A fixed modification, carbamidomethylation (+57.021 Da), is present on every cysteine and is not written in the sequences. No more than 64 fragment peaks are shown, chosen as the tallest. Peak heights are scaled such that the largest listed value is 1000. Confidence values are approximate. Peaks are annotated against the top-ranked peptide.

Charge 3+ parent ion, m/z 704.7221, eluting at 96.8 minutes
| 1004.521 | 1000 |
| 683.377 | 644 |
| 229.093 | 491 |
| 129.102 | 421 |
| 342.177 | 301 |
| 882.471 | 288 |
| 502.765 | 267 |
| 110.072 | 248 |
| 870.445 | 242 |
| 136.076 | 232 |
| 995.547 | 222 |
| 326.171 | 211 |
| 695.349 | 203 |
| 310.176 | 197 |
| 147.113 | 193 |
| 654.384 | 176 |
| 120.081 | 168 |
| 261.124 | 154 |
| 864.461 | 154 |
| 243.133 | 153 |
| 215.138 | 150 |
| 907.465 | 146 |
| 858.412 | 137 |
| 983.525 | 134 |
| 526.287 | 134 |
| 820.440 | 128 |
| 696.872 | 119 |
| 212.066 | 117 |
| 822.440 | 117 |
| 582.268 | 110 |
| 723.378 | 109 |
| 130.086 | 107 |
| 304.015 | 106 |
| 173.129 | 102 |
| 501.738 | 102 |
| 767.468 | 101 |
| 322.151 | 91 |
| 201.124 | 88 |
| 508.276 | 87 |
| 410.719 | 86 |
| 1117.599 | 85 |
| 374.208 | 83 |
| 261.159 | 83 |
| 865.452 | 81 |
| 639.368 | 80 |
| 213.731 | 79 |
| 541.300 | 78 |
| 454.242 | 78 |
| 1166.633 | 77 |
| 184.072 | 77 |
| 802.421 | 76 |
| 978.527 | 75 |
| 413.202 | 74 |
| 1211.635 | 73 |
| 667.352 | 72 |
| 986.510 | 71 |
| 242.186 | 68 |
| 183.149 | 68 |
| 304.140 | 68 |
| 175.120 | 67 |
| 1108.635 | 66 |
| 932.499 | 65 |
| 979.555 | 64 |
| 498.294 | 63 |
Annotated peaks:
* 110.072 = imm(H)
* 129.102 = y(1)-H2O
* 130.086 = y(1)-NH3
* 136.076 = imm(Y)
* 147.113 = y(1)
* 173.129 = int. SL-CO
* 201.124 = int. SL
* 212.066 = b(2)-NH3
* 229.093 = b(2)
* 242.186 = int. LK
* 261.124 = int. PY
* 304.140 = int. PSH-H2O
* 310.176 = y(2)
* 322.151 = int. PSH
* 326.171 = int. PLD
* 342.177 = b(3)
* 374.208 = int. PYI
* 410.719 = y(6)²⁺
* 413.202 = int. PLDS
* 454.242 = y(7)²⁺
* 502.765 = y(8)²⁺
* 526.287 = int. PLDSL
* 582.268 = int. PSHPY
* 639.368 = int. PLDSLL
* 683.377 = y(5)
* 695.349 = int. PSHPYI
* 820.440 = y(6)
* 864.461 = b(8)-H2O
* 865.452 = b(8)-NH3
* 882.471 = b(8)
* 907.465 = y(7)
* 978.527 = b(9)-NH3
* 983.525 = b(17)²⁺
* 986.510 = y(8)-H2O
* 995.547 = b(9)
* 1004.521 = y(8)
* 1108.635 = b(10)
* 1117.599 = y(9)
Top hit: NNLKPLDSLLPSHPYIYK
P(correct): 99%
PTMs: none
Elemental formula: C99H154N24O27
Calculated monoisotopic mass: 2111.1415 Da
Precursor error: +1.4 ppm
Bonds covered: 10 of 17
Protein: Aminoacyl-histidine dipeptidase (pepD, A0AAI8QH35)
Position in protein: 171-188
Organism: Helicobacter cinaedi
Neutral mass: 2111.144 Da
Residues the ladder does not order: K4-S8, P14-I16

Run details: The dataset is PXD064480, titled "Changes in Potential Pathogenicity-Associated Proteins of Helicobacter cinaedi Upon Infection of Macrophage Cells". The sample material stems from Helicobacter cinaedi CCUG 18818 = ATCC BAA-847. Recorded for this sample: strain: ATCC BAA-847. Digest: trypsin. MS instrument: Q Exactive HF.